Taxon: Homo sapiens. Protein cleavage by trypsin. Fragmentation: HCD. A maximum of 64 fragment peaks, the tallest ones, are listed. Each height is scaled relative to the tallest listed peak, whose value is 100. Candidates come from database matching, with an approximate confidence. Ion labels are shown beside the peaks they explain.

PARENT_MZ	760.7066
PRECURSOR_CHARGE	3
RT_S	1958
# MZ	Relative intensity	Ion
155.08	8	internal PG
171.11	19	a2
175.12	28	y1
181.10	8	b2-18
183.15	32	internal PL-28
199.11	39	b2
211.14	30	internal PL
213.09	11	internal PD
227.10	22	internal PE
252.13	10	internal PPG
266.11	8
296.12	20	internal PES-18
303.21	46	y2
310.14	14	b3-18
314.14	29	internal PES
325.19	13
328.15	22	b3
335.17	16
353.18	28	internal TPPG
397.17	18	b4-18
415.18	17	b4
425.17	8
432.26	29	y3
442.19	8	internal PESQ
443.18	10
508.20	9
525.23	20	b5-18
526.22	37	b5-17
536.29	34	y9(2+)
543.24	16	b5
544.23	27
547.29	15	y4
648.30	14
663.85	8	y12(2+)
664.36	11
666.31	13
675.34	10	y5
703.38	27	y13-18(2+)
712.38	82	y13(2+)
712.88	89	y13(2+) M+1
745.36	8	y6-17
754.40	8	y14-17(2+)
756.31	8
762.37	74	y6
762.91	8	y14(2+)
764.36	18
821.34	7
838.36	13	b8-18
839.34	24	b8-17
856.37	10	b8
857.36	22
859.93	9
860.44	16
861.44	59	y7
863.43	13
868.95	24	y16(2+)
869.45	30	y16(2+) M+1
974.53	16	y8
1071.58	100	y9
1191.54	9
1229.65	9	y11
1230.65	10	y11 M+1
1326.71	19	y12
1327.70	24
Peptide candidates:
#1 TPESQPDTPPGTPLVSQDEKR isolated at M+1 (70%)
#2 TPESQ[Deamidated]PDTPPGTPLVSQDEKR (20%)
Taxon: Homo sapiens
Precursor neutral mass: 2279.098 Da (M+1 peak)